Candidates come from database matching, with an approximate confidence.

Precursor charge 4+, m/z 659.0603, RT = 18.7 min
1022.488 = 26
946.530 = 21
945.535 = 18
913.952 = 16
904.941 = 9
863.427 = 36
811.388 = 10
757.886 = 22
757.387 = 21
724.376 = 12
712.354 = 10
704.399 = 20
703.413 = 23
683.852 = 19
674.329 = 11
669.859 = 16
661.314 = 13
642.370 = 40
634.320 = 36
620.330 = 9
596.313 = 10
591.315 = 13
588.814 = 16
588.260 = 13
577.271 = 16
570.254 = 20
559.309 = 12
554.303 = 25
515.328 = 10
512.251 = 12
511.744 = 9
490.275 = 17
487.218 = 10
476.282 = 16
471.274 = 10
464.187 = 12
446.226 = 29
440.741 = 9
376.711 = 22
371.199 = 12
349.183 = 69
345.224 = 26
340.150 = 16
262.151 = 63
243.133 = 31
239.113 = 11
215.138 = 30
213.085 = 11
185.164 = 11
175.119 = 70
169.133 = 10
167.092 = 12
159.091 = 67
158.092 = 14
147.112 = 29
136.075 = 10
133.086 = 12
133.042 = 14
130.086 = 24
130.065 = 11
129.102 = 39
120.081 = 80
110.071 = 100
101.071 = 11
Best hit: RGGRPLDQVQC[Carbamidomethyl]VFPDTHVAC[Trioxidation]SSR 85%
Elemental formula: C107H173N37O37S2 | Calculated monoisotopic mass: 2632.2235 Da | Intensity explained: 46% | Organism: Mus musculus | Observed mass: 2632.212 Da | Stretches of unproven order: R1-D7, P14-D15, H17-C20
Fragment matches:
* 175.119 = y1
* 262.151 = y2
* 349.183 = y3
* 376.711 = b7^2
* 440.741 = b8^2
* 490.275 = b9^2
* 554.303 = b10^2
* 634.320 = b11^2
* 683.852 = b12^2
* 757.387 = b13^2
* 863.427 = b15^2
* 913.952 = b16^2
* 158.092 = y1-NH3
* 904.941 = b16-H2O^2
* 213.085 = int. PD
* 239.113 = int. TH
* 101.071 = Imm-Q
* 110.071 = Imm-H
* 120.081 = Imm-F
* 133.042 = Imm-C(cam)
* 757.886 = b13^2 isotope

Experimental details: Sample source (organism): Mus musculus. enzyme=trypsin. Setup: Q Exactive HF, HCD.